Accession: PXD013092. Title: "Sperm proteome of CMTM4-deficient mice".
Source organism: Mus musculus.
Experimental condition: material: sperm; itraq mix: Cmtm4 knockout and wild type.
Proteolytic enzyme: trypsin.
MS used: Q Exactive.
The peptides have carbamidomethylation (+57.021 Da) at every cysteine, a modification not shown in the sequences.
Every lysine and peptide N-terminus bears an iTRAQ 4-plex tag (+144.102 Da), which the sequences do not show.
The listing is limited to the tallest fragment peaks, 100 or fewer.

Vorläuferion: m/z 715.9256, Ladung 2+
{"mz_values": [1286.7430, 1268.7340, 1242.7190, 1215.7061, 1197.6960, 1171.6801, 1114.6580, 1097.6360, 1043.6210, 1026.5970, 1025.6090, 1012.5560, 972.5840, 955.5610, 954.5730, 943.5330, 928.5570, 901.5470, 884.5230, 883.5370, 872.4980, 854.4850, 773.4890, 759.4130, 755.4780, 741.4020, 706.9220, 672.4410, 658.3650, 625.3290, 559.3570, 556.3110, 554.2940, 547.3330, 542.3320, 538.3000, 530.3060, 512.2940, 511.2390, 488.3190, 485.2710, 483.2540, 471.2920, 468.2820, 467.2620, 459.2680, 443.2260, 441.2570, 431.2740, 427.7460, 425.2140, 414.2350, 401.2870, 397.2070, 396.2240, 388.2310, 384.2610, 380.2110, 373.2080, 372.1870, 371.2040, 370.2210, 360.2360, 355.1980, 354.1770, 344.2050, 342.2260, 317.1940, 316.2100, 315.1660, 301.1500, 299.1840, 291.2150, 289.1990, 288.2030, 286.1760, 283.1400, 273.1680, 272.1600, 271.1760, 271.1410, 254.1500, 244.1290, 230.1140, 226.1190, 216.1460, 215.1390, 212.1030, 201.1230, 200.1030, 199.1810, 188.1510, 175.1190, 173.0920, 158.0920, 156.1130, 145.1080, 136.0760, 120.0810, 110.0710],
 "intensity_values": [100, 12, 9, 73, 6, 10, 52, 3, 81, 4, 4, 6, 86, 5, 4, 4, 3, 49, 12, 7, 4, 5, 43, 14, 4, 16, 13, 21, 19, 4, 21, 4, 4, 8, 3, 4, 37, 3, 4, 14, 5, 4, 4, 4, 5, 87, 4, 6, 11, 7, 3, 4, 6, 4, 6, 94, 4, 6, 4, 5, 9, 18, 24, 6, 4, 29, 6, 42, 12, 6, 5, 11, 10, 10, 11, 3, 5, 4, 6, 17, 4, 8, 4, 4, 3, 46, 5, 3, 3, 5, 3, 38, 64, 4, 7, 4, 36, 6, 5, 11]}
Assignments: {"145.1080": "whole tag", "158.0920": "y1-17", "173.0920": "int(TA)", "175.1190": "y1", "188.1510": "a1", "200.1030": "int(AQ)", "201.1230": "int(SI)", "212.1030": "int(QT-18)", "215.1390": "int(TL)", "216.1460": "b1", "226.1190": "int(TAA-18)", "230.1140": "int(QT)", "244.1290": "int(TAA)", "254.1500": "int(LAS-18)", "271.1410": "int(AAQ)", "271.1760": "y2-17", "272.1600": "int(LAS)", "283.1400": "int(AQT-18)", "286.1760": "int(TLA)", "288.2030": "y2", "289.1990": "a2", "299.1840": "b2-18", "301.1500": "int(AQT)", "315.1660": "int(TAAA)", "317.1940": "b2", "360.2360": "a3", "370.2210": "b3-18", "372.1870": "int(AAQT)", "373.2080": "int(TLAS)", "384.2610": "y3-17", "388.2310": "b3", "401.2870": "y3", "414.2350": "int(AQTL)", "431.2740": "a4", "441.2570": "b4-18", "459.2680": "b4", "471.2920": "y4-17", "488.3190": "y4", "512.2940": "b5-18", "530.3060": "b5", "542.3320": "y5-17", "559.3570": "y5", "658.3650": "b6", "672.4410": "y6", "706.9220": "p-18(2+)", "741.4020": "b7-18", "755.4780": "y7-18", "759.4130": "b7", "773.4890": "y7", "854.4850": "b8-18", "872.4980": "b8", "883.5370": "y8-18", "884.5230": "y8-17", "901.5470": "y8", "943.5330": "b9", "954.5730": "y9-18", "955.5610": "y9-17", "972.5840": "y9", "1012.5560": "b10-18", "1025.6090": "y10-18", "1026.5970": "y10-17", "1043.6210": "y10", "1097.6360": "y11-17", "1114.6580": "y11", "1197.6960": "y12-18", "1215.7061": "y12"}
Peptide: ATAAAQTLASIIR (99%)
Formula: C59[13C]3H111N18[15N]O19
Cleavages seen: 12 of 12
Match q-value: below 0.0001
Species: Mus musculus
Measured neutral mass: 1429.837 Da